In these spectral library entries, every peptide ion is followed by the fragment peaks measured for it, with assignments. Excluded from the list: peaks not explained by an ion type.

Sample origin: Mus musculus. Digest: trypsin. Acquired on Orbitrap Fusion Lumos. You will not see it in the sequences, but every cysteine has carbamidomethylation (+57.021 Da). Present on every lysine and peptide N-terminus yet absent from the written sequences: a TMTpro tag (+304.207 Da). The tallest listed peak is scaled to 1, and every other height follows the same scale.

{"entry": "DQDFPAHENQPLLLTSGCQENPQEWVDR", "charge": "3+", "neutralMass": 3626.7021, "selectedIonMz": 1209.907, "peak_mz": [110.071,120.080,175.119,183.149,211.144,226.118,267.108,290.145,305.214,306.155,324.228,355.161,381.151,389.214,420.241,435.198,509.209,541.240,548.298,549.240,575.293,663.326,677.299,704.335,782.400,810.394,907.446,929.445,950.487,978.483,1026.461,1043.488,1087.548,1115.541,1172.531,1244.585,1300.588,1340.618,1358.627,1458.691,1460.619,1469.665,1486.686,1517.640,1566.711,1583.740,1604.671,1668.826,1679.801,1696.821,1705.717,1809.906,1818.802], "y": [0.40,0.07,0.32,0.07,0.12,0.08,0.09,0.06,0.05,0.05,0.10,0.11,0.05,0.07,0.25,0.05,0.11,0.08,0.05,0.08,0.24,1.00,0.12,0.08,0.14,0.79,0.16,0.50,0.16,0.76,0.08,0.22,0.30,0.49,0.08,0.43,0.05,0.05,0.47,0.15,0.05,0.21,0.80,0.18,0.06,0.22,0.22,0.12,0.05,0.25,0.30,0.14,0.18], "assignment": ["imm H","imm F","y1","int. PL-CO","int. PL","int. QP","int. HE","y2","whole tag","int. PAH","int. PLL","int. PQE","int. HEN","y3","b1","int. PAHE","int. HENQ","int. PQEW","b2","int. PAHEN","y4","b3","int. PAHENQ","y5","a4","b4","b5","y7","a6","b6","y8-NH3","y8","a7","b7","y9","b8","y10","b9-H2O","b9","a10","y11","b10-NH3","b10","y12","b11-NH3","b11","y13","a12","b12-NH3","b12","y14","b13","y15"]}
Certainty: 99%

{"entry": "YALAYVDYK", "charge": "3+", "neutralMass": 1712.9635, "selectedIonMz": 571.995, "peak_mz": [136.075,305.214,378.166,440.282,451.319,468.277,511.320,539.314,614.382,624.403,652.398,695.441,711.398,723.435,729.409,828.477,858.503,886.498,1100.592], "y": [0.81,0.12,0.03,0.05,0.57,0.20,0.03,0.46,0.33,0.07,0.67,0.06,0.04,1.00,0.38,0.07,0.07,0.21,0.03], "assignment": ["imm Y","whole tag","int. YVD","a1","y1","b1","a2","b2","y2","a3","b3","a4","y3-H2O","b4","y3","y4","a5","b5","b7"]}
Certainty: 99%

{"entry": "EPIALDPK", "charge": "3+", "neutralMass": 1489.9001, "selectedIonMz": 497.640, "peak_mz": [157.133,185.128,201.123,229.118,305.214,406.262,434.256,451.319,531.310,548.372,616.398,644.393,663.398,715.430], "y": [0.05,0.05,0.03,0.04,0.23,0.07,0.50,1.00,0.22,0.73,0.09,0.27,0.04,0.24], "assignment": ["int. IA-CO","int. IA","int. LD-CO","int. LD","whole tag","a1","b1","y1","b2","y2","a3","b3","y3","b4"]}
Certainty: 99%